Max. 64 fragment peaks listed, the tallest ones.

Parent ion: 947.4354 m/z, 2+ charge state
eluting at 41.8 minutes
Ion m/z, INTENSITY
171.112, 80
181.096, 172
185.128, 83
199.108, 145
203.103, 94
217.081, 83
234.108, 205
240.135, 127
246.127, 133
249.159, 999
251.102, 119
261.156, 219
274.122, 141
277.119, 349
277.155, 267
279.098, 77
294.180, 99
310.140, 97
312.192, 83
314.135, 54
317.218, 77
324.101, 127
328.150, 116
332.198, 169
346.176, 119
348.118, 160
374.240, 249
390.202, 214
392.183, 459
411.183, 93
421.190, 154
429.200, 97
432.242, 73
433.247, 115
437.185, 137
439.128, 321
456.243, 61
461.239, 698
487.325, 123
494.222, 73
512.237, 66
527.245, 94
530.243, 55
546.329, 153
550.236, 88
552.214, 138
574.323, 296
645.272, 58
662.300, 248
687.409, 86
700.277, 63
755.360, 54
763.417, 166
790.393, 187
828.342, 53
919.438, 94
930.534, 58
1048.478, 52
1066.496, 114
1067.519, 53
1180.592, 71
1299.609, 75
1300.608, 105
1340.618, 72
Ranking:
* YIDYC(+57.02)LFEKPTETTN, near certain
Calculated monoisotopic mass: 1892.8502 Da; Precursor error: +3.2 ppm; From protein: Alpha-1,2-mannosyltransferase ALG9 (ALG9, P53868); Protein's organism: Saccharomyces cerevisiae; Stretches of unproven order: Y1-I2, Y4-L6, P10-T13, T14-N15
Peak identities:
- 217.081: y2-NH3+
- 234.108: y2+
- 249.159: a2+
- 277.155: b2+
- 310.140: int(PTE-H2O)
- 328.150: int(PTE)
- 390.202: int(LFE)
- 392.183: b3+
- 421.190: int(C(+57.02)LF)
- 429.200: int(PTET)
- 437.185: int(YC(+57.02)L)
- 439.128: int(DYC(+57.02))
- 456.243: int(EKPT)
- 530.243: int(PTETT)
- 550.236: int(C(+57.02)LFE)
- 552.214: int(IDYC(+57.02))
- 645.272: y6-NH3+
- 662.300: y6+
- 790.393: y7+
- 919.438: y8+
- 1066.496: y9+

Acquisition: The sample comes from Saccharomyces cerevisiae. Sample conditions: method: Orbitrap Fusion Lumos, C-terminal FLAG tag dataset. Cleavage enzyme: trypsin.